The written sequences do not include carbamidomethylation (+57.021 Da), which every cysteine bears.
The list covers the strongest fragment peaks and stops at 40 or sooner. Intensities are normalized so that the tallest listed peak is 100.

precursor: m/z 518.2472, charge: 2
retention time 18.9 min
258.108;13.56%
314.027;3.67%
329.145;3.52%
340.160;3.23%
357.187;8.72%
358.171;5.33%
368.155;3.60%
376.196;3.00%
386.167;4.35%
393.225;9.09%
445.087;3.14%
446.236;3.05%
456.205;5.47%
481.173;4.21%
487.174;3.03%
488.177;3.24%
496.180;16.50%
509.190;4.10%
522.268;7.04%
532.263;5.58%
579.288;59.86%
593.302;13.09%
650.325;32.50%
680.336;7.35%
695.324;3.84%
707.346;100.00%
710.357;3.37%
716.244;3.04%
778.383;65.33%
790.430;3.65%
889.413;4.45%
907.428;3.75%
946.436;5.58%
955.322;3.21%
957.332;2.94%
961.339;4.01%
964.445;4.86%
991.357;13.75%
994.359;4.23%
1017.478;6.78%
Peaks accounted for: 707.35 -> y7, 778.38 -> y8, 579.29 -> y5, 650.33 -> y6, 258.11 -> b3, 393.23 -> y3, 522.27 -> y4, 946.44 -> y10-H2O, 358.17 -> a5, 964.45 -> y10, 889.41 -> y9-H2O, 386.17 -> b5, 907.43 -> y9, 368.16 -> b5-H2O, 329.15 -> b4, 376.20 -> y3-NH3
Shortlist:
* AGEAGAGEAFR	very strong, 99%
Mods: none
Calculated mass: 1034.4781 Da
Bond coverage: 8 of 10
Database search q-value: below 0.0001
Taxon: Caulobacter vibrioides
Neutral mass: 1034.480 Da
Order not fixed by the main ion series: A9-R11

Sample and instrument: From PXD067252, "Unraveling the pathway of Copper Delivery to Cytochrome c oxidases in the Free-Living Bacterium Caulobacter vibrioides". The sample derives from Caulobacter vibrioides NA1000. Sample conditions: strain: NA1000; material: whole cells. Cleavage enzyme: trypsin. Note that the instrument was timsTOF Pro.